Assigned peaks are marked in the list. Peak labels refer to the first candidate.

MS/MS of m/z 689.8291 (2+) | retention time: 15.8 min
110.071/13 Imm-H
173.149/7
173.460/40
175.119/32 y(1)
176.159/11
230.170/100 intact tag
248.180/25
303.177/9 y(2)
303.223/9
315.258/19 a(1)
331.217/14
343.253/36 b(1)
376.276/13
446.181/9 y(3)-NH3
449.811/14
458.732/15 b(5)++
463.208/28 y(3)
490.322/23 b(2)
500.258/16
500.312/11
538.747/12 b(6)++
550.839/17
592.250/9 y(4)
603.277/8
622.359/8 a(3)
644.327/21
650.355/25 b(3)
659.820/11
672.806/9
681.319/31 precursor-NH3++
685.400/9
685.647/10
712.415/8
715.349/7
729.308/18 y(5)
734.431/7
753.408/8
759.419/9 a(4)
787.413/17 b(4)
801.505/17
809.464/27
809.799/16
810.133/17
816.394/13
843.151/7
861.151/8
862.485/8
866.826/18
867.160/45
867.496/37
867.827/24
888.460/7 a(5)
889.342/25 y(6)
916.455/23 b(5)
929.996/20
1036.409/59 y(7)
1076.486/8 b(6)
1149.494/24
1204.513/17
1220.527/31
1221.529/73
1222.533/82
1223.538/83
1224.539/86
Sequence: [+229.1629]-LFC[+57.0215]HEC[+57.0215]QR
Probability correct: 99%
Other possibilities: none close
Monoisotopic mass: 1377.6485 Da
Error: -3.5 ppm
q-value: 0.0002
From protein: Dynein axonemal heavy chain 6 (DNAH6, Q9C0G6)

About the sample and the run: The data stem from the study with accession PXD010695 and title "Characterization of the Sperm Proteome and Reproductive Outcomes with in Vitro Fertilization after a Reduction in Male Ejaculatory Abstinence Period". Species: Homo sapiens. Recorded for this sample: material: sperm from semen; clinical group: normal. The protease used was trypsin. The spectra come from Orbitrap Fusion, and fragmentation was by HCD.